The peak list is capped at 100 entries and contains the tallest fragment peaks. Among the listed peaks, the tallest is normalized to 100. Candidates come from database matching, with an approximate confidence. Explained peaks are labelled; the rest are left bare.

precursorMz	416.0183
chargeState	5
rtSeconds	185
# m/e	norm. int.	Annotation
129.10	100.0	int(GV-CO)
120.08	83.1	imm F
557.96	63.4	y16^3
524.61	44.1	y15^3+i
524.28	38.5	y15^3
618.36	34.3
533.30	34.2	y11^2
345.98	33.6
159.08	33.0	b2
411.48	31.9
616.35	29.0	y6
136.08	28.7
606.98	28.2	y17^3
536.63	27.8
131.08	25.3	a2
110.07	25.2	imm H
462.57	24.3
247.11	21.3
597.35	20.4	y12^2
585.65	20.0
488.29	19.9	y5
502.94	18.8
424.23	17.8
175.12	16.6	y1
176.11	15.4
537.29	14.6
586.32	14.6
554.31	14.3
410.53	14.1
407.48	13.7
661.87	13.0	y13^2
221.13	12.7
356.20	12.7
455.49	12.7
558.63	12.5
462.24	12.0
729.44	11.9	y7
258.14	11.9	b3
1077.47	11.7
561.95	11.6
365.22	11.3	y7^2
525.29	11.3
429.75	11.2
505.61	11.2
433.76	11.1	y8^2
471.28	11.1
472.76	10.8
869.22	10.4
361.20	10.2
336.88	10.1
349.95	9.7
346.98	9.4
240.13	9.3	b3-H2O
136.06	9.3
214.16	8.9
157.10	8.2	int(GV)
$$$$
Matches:
- TGVFTTM(+15.99)EKAGAHLQGGAKR (confidence 99%)
Monoisotopic mass: 2075.0582 Da | Mass error: -1.5 ppm | Intensity explained: 53% | Cleavages seen: 12 of 19 | Protein: Glyceraldehyde-3-phosphate dehydrogenase (GAPDH, P04406) | Location: 99-118 | Organism: Homo sapiens | Neutral mass: 2075.055 Da

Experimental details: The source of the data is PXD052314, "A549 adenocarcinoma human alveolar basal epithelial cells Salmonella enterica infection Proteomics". Species in the dataset: Escherichia coli and Homo sapiens. Sample details: strain: A549; material: cells. Sample preparation did not include digestion with a protease. The measurements used Orbitrap Exploris 480 as the mass spectrometer and HCD for fragmentation.